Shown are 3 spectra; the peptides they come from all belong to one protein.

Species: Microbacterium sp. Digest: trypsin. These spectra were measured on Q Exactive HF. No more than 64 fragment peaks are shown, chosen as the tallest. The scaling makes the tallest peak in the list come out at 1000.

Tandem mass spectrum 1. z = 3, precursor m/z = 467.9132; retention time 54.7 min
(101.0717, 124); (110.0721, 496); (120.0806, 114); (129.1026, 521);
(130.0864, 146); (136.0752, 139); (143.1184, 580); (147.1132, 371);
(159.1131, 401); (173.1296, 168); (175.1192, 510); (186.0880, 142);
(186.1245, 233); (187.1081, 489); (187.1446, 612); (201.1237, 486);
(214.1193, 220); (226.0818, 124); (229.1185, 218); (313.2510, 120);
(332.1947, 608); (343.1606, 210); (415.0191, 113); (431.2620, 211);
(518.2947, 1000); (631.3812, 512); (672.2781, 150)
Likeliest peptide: VENVDDVLSVGQK
Probability: 99%
Peak labels:
- y1, 147.1132
- y3, 332.1947
- y4, 431.2620
- y5, 518.2947
- y6, 631.3812
- b2, 229.1185
- b3, 343.1606
- b6, 672.2781
- y1-18, 129.1026
- y1-17, 130.0864
- a2, 201.1237
- internal-SV-28, 159.1131
- internal-GQ, 186.0880
- internal-NV-28, 186.1245
- internal-SV, 187.1081
- internal-NV, 214.1193
- Q immonium, 101.0717

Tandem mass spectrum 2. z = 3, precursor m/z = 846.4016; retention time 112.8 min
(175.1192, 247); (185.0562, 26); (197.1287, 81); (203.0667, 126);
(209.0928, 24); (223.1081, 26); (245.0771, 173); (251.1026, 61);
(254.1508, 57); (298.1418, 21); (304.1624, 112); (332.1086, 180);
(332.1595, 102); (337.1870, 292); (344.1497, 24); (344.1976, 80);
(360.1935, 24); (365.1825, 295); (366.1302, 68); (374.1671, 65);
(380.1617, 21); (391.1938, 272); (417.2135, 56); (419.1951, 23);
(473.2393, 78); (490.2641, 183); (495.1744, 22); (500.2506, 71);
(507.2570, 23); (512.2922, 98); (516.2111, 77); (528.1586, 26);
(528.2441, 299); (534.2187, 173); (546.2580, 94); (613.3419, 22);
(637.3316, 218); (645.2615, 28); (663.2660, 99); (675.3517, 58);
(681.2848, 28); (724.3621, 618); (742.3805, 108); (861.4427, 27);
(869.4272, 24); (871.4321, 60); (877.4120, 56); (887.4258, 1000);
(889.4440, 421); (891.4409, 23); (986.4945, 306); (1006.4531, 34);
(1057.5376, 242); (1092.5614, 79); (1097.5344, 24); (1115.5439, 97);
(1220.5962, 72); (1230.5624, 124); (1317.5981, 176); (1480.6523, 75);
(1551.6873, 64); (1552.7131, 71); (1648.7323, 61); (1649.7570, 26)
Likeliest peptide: EPGVYPVFPAYSDEVYSFVSER
Probability: 99%
Peak labels:
- y1, 175.1192
- y2, 304.1624
- y3, 391.1938
- y4, 490.2641
- y5, 637.3316
- y6, 724.3621
- y7, 887.4258
- y9, 1115.5439
- y10, 1230.5624
- y11, 1317.5981
- y12, 1480.6523
- y14, 1648.7323
- b5, 546.2580
- b7, 742.3805
- b8, 889.4440
- b9, 986.4945
- b10, 1057.5376
- b11, 1220.5962
- b14, 1551.6873
- y3-17, 374.1671
- y4-17, 473.2393
- y7-18, 869.4272
- y9-18, 1097.5344
- b2-18, 209.0928
- b4-18, 365.1825
- b5-18, 528.2441
- b8-18, 871.4321
- internal-SD-18, 185.0562
- internal-PV, 197.1287
- internal-SD, 203.0667
- internal-YS-28, 223.1081
- internal-DE, 245.0771
- internal-YS, 251.1026
- internal-PGV, 254.1508
- internal-SDE, 332.1086
- internal-PAY, 332.1595
- internal-PVF, 344.1976
- internal-VYP, 360.1935
- internal-YSD, 366.1302
- internal-PGVY, 417.2135
- internal-PAYS, 419.1951
- internal-YSDE, 495.1744
- internal-YPVF, 507.2570
- internal-PAYSD, 534.2187
- internal-PAYSDE, 663.2660
- internal-PVFPAY, 675.3517

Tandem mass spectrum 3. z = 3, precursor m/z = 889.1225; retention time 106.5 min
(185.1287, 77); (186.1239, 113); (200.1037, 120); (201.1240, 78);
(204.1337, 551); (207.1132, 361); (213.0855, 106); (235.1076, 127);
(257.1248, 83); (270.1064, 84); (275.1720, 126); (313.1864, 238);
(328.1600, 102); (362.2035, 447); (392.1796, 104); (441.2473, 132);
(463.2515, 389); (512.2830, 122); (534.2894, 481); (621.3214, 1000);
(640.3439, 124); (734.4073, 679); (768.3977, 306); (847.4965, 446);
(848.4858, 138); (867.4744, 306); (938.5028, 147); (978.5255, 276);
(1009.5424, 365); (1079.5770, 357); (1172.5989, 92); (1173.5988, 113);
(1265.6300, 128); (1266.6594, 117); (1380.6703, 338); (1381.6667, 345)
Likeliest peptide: LAQQAQGAVAAYLDGETMLLSATSAGK
Probability: 99%
Peak labels:
- y2, 204.1337
- y3, 275.1720
- y4, 362.2035
- y5, 463.2515
- y6, 534.2894
- y7, 621.3214
- y8, 734.4073
- y9, 847.4965
- y10, 978.5255
- y11, 1079.5770
- y13, 1265.6300
- y14, 1380.6703
- b2, 185.1287
- b3, 313.1864
- b4, 441.2473
- b5, 512.2830
- b6, 640.3439
- b8, 768.3977
- b9, 867.4744
- b10, 938.5028
- b11, 1009.5424
- b12, 1172.5989
- y2-18, 186.1239
- internal-AQ, 200.1037
- internal-LS, 201.1240
- internal-AY-28, 207.1132
- internal-AY, 235.1076
- internal-QQ, 257.1248
- internal-AQQ, 328.1600
- internal-YLD, 392.1796
- b12 13C, 1173.5988
- y14 13C, 1381.6667

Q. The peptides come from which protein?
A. Polyribonucleotide nucleotidyltransferase (pnp, A0AAJ5SH08, Microbacterium maritypicum).

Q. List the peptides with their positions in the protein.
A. LAQQAQGAVAAYLDGETMLLSATSAGK (30-56), EPGVYPVFPAYSDEVYSFVSER (264-285), VENVDDVLSVGQK (709-721).

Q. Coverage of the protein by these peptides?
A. Covered: 62 of 758 residues = 8%.